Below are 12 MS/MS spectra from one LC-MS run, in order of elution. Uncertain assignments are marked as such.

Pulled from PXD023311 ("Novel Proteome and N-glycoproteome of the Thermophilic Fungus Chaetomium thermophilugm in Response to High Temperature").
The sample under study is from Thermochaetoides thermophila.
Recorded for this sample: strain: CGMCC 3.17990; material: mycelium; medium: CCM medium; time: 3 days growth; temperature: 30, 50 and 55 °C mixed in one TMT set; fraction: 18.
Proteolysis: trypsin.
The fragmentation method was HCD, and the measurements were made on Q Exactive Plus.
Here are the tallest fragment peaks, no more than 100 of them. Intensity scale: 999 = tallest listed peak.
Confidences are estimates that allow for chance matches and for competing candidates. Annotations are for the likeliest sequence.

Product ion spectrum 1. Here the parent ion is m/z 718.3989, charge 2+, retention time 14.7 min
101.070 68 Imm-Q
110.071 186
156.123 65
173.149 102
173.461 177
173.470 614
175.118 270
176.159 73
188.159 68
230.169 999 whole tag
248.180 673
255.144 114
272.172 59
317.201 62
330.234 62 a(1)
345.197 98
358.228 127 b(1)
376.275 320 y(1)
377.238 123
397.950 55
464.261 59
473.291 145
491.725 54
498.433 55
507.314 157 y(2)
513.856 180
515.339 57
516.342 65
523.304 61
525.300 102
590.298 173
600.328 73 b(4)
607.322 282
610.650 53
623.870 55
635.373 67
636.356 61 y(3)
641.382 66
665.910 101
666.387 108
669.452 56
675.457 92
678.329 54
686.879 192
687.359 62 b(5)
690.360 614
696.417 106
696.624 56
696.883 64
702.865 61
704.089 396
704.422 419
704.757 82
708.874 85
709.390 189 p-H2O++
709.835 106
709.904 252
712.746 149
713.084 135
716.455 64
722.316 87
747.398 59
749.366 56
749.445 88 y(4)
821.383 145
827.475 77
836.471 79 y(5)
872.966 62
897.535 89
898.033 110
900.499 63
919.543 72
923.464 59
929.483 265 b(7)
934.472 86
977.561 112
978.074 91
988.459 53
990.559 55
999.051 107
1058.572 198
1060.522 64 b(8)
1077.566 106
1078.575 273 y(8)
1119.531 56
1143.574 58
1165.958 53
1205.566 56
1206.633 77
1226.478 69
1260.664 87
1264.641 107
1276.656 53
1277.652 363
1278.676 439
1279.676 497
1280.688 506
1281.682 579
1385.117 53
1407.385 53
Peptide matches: {"(+229.16)-QGGQSLQ(+0.98)MK(+229.16)": "likely"}

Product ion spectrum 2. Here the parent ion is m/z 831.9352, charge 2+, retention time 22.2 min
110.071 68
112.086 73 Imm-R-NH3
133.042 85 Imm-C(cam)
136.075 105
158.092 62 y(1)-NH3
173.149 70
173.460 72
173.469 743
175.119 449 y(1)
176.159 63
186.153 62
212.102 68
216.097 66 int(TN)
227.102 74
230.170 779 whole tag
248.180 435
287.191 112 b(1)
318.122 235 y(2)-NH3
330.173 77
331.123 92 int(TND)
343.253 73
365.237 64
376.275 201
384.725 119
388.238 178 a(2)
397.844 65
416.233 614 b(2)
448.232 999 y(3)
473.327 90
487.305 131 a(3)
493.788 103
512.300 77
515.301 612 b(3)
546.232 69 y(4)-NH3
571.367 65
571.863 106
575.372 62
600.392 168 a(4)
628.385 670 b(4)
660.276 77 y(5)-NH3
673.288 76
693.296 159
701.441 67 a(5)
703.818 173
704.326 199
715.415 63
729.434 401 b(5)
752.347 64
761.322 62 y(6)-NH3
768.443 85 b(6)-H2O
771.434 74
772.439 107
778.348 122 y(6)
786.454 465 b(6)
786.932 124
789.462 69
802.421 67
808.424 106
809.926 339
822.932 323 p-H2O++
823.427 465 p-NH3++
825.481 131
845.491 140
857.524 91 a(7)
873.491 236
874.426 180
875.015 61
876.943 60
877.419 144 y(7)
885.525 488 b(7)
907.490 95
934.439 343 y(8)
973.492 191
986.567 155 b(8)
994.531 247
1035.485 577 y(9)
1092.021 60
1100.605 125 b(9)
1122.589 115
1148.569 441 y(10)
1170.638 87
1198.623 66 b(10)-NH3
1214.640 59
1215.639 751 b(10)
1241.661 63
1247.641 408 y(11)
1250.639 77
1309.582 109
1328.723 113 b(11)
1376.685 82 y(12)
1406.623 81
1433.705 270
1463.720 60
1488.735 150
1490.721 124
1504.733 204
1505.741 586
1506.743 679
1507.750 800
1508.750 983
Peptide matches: {"(+229.16)-GEVLTGVTNDLC(+57.02)R": "confident"}
Peptide ends: one end was not made by the enzyme; Order not shown by the fragments: none

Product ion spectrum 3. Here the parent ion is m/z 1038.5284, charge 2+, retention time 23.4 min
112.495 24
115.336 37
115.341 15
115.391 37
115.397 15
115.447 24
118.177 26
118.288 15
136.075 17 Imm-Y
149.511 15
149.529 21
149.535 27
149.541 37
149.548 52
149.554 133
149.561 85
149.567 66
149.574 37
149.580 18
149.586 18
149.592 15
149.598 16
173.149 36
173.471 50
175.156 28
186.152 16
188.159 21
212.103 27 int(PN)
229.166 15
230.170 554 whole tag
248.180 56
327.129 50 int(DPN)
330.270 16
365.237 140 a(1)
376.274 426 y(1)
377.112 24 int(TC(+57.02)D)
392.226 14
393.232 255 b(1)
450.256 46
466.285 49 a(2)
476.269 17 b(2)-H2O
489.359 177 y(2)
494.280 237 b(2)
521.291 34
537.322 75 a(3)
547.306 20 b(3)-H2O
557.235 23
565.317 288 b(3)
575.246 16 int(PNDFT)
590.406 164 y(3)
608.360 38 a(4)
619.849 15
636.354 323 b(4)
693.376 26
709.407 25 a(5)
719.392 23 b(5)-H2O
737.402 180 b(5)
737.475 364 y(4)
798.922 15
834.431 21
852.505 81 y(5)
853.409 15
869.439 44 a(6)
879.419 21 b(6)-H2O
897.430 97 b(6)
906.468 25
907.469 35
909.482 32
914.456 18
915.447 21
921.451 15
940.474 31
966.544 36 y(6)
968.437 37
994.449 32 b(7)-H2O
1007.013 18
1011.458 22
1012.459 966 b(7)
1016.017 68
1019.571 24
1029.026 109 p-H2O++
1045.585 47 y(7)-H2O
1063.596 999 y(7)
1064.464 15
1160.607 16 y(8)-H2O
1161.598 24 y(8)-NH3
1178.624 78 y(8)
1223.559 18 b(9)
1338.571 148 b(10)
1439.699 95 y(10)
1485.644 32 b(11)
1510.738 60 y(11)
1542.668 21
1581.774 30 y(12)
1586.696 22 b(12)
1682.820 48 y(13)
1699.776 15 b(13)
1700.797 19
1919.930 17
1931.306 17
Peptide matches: {"(+229.16)-YTAATC(+57.02)DPNDFTLK(+229.16) as its M+1 isotope": "confident"}
Order not shown by the fragments: none

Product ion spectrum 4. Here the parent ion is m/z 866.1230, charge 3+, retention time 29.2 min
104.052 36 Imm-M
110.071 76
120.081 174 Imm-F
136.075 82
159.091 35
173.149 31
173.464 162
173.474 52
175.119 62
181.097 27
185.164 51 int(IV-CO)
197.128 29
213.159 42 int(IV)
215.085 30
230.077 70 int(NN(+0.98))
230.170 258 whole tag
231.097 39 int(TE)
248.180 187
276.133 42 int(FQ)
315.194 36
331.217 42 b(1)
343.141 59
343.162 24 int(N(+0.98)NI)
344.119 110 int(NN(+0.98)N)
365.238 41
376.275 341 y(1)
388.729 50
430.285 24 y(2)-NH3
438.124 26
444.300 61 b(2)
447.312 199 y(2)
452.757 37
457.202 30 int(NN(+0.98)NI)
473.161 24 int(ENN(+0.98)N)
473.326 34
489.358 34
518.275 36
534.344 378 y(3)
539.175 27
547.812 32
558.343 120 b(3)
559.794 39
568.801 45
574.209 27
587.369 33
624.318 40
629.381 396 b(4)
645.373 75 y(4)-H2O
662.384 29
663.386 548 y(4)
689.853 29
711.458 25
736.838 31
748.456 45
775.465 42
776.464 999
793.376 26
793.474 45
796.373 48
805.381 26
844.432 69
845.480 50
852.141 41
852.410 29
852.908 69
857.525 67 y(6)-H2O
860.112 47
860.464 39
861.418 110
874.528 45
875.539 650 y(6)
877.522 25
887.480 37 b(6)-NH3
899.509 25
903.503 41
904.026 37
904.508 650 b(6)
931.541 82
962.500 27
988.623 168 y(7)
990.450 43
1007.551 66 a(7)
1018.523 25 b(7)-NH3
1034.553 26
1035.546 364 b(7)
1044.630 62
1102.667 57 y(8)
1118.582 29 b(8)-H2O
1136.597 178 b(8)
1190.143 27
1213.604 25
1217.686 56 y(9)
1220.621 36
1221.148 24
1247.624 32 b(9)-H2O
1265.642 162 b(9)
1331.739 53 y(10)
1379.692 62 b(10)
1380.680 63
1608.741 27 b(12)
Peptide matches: {"(+229.16)-TLNAFQMTENN(+0.98)NIVIESAK(+229.16)": "likely", "(+229.16)-TLNAFQMTEN(+0.98)NNIVIESAK(+229.16)": "unlikely", "(+229.16)-TLNAFQMTENNN(+0.98)IVIESAK(+229.16)": "unlikely"}
The site of the modification is ambiguous.

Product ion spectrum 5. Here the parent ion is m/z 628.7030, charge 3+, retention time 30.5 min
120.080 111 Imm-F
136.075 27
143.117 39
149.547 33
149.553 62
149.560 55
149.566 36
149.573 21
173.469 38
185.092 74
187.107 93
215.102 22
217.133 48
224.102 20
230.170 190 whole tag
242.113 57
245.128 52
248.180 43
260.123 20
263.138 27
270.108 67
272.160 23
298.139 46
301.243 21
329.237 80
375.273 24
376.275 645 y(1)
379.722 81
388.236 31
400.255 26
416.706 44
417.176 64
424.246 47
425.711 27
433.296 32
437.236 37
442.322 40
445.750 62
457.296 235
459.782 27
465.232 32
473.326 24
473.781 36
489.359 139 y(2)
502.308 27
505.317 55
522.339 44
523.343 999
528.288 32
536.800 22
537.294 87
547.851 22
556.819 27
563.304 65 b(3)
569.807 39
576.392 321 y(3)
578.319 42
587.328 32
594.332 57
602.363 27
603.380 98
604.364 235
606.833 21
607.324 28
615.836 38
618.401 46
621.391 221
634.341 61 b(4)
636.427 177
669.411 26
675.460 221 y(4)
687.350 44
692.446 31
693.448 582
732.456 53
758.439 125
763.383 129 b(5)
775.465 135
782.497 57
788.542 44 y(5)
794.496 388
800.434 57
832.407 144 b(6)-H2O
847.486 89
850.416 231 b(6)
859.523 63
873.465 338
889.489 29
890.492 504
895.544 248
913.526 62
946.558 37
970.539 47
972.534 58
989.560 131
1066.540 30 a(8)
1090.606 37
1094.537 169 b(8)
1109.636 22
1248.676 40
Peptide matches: {"(+229.16)-TTMAESPFIVSLK(+229.16) as its M+2 isotope": "probable"}
Order not shown by the fragments: T1-M3, P7-F8

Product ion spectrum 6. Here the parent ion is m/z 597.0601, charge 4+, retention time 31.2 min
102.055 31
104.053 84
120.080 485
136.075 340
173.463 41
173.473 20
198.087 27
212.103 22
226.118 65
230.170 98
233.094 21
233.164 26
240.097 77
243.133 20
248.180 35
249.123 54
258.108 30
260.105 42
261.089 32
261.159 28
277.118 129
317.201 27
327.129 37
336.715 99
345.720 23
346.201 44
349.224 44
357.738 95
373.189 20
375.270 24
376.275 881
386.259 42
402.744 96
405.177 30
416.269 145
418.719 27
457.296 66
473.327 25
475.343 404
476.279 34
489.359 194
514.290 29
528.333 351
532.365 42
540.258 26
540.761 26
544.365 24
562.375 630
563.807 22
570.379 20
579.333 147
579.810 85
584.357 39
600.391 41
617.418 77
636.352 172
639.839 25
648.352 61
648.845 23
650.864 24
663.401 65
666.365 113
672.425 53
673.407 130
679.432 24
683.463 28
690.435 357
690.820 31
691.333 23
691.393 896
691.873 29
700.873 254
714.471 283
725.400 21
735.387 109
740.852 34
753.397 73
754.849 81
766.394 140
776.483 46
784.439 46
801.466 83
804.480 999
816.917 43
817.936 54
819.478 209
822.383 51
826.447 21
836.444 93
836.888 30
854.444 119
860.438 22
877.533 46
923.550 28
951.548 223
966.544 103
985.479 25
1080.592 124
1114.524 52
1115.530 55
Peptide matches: no reliable match

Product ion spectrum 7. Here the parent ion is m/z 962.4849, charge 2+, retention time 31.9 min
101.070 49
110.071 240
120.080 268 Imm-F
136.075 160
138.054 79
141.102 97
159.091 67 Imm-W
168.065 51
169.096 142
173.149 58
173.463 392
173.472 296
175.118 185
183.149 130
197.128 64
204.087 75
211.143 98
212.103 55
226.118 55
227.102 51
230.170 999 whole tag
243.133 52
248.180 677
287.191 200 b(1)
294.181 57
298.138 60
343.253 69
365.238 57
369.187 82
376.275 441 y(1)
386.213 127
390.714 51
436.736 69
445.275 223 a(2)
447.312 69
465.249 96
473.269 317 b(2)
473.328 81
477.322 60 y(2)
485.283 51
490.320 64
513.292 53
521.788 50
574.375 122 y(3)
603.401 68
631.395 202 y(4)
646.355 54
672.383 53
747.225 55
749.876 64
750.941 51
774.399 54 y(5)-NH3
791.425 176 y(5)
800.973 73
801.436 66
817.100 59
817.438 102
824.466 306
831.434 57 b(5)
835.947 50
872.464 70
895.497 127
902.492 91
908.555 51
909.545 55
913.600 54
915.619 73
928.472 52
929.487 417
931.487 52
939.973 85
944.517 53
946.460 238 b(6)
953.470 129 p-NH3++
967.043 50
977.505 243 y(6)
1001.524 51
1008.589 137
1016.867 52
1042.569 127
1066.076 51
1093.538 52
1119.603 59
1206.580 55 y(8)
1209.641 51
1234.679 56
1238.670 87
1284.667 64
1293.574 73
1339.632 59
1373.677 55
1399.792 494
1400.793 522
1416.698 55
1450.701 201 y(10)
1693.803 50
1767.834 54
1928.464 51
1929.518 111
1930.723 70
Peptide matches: {"(+229.16)-GWPFNDWC(+57.02)GPTK(+229.16) as its M+1 isotope": "confident"}
Order not shown by the fragments: P3-F4

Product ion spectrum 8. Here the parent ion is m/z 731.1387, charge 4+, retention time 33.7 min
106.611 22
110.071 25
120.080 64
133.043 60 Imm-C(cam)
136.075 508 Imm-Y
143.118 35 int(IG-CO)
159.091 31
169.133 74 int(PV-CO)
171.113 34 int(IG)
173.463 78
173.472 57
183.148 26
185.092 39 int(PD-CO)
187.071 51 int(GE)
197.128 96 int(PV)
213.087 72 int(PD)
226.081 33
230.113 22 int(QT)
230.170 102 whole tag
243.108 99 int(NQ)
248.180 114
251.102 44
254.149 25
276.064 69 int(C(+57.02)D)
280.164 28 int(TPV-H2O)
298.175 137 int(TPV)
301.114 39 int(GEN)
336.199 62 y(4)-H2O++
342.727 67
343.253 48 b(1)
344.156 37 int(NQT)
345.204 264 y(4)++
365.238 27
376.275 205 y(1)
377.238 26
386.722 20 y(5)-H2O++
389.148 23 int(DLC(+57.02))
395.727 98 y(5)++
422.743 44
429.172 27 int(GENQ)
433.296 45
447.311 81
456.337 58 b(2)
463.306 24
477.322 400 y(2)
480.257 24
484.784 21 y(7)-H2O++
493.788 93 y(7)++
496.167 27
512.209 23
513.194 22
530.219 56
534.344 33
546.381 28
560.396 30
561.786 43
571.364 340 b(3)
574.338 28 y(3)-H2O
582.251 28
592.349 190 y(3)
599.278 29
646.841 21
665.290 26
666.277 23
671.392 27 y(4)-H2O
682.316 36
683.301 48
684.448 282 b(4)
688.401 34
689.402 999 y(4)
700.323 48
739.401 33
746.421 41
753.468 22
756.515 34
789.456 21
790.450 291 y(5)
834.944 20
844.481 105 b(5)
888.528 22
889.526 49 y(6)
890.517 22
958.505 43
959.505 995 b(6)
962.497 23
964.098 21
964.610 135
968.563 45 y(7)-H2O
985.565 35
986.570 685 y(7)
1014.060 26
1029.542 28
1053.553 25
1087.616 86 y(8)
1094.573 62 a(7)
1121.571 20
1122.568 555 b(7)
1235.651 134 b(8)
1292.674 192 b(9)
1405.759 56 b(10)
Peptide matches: {"(+229.16)-ILDLC(+57.02)DYIGIGENQTPVTPDTK(+229.16) as its M+1 isotope": "probable"}
Order not shown by the fragments: G11-Q14

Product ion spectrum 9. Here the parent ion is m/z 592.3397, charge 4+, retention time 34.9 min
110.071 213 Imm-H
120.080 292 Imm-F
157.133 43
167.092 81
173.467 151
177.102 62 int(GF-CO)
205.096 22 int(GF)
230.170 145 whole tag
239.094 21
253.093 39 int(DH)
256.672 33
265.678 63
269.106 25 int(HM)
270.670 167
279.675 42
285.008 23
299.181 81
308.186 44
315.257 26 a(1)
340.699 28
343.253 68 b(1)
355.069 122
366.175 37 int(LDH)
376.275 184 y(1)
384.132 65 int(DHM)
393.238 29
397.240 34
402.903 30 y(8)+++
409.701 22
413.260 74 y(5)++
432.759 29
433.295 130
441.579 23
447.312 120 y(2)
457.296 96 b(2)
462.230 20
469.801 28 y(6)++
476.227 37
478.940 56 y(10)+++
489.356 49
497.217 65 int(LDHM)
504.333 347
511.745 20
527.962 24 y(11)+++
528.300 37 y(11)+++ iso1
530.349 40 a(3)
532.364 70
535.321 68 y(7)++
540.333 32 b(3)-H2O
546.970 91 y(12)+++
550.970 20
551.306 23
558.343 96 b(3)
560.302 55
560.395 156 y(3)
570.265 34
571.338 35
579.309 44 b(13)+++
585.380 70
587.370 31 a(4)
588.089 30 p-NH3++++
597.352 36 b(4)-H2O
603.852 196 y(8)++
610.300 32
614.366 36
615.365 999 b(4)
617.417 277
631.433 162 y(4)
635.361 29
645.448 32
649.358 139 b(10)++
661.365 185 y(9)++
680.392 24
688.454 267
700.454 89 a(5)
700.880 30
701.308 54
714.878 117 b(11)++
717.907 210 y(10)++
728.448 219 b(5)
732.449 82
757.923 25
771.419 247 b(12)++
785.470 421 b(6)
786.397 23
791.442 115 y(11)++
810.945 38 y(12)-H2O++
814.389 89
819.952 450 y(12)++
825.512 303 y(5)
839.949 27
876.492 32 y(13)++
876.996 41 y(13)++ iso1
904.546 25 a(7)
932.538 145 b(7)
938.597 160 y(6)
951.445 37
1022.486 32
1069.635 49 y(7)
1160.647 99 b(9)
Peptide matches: {"(+229.16)-INTGIGFLDHMLH(+57.02)ALAK(+229.16)": "possible"}

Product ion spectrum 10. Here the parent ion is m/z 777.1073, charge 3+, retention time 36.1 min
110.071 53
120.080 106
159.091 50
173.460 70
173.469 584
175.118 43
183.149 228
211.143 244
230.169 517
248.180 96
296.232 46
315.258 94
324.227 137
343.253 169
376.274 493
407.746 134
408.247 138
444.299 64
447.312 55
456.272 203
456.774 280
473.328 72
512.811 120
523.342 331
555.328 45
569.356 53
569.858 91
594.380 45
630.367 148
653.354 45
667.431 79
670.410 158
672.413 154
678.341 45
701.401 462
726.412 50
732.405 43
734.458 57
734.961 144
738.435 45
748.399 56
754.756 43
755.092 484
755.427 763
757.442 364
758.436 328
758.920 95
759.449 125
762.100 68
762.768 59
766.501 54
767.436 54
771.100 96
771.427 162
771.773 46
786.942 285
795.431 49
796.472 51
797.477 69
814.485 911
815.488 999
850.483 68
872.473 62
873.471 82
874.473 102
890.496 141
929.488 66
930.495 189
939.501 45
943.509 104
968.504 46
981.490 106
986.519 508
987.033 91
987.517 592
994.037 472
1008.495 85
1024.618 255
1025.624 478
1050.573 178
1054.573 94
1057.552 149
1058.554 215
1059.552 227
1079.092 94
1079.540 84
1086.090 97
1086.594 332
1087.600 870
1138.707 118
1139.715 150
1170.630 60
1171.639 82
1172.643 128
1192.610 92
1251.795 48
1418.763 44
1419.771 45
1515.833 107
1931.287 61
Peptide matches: unidentified

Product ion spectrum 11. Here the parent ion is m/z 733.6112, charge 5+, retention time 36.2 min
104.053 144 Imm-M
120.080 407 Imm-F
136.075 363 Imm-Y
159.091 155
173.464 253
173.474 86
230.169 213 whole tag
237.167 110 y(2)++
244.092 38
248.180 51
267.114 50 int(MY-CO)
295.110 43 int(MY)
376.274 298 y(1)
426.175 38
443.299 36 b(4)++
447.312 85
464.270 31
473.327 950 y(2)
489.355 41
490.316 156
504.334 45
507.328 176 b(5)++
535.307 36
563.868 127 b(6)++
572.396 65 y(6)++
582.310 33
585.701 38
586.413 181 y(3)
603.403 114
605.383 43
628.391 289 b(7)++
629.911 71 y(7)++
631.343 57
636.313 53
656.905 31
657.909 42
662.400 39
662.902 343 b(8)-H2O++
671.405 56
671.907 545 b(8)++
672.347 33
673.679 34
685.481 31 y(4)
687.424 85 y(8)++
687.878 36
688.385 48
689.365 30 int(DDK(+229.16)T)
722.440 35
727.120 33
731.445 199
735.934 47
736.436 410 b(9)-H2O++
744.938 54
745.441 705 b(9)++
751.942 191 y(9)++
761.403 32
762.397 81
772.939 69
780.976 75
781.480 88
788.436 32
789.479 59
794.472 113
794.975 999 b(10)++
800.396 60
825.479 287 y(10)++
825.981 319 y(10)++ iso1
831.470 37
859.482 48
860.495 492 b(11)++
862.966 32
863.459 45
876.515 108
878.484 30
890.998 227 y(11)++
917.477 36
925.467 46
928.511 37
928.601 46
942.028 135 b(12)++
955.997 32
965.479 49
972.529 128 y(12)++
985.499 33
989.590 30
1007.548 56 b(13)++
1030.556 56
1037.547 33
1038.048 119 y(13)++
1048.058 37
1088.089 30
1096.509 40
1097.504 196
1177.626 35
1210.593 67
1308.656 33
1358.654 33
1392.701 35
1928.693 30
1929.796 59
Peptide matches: {"(+229.16)-K(+229.16)NIAQLESFVMYMFEDDK(+229.16)TVIPK(+229.16) as its M+1 isotope": "confident"}
Order not shown by the fragments: K1-A4, K18-T19

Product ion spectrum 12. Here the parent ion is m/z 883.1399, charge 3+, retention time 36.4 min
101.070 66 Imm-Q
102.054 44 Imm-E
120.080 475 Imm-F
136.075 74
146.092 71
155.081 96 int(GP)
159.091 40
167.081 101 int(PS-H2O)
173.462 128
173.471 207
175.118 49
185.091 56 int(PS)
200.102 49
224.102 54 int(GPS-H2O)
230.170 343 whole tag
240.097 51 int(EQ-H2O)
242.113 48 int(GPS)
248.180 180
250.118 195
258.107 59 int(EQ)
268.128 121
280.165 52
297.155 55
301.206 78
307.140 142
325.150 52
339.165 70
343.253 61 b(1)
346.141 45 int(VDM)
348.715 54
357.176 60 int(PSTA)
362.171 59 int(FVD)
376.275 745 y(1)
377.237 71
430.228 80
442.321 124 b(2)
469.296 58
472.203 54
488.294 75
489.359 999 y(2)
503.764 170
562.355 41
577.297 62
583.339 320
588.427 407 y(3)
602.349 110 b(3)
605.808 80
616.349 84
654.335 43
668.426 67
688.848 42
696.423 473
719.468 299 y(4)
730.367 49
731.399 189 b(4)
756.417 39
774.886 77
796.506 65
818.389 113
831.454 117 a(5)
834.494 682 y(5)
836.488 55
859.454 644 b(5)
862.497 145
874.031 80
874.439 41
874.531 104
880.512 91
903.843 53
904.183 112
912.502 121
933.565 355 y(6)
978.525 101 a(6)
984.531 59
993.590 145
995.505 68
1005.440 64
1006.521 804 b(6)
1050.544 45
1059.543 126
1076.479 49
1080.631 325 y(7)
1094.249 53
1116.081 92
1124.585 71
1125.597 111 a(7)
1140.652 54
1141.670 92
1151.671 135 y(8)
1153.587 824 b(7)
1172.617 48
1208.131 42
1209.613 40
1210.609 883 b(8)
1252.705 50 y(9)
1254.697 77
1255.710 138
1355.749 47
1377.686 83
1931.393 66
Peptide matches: {"(+229.16)-LVC(+57.02)EQFFGPSTAFVDMVIK(+229.16) as its M+1 isotope": "confident"}
Order not shown by the fragments: P9-S10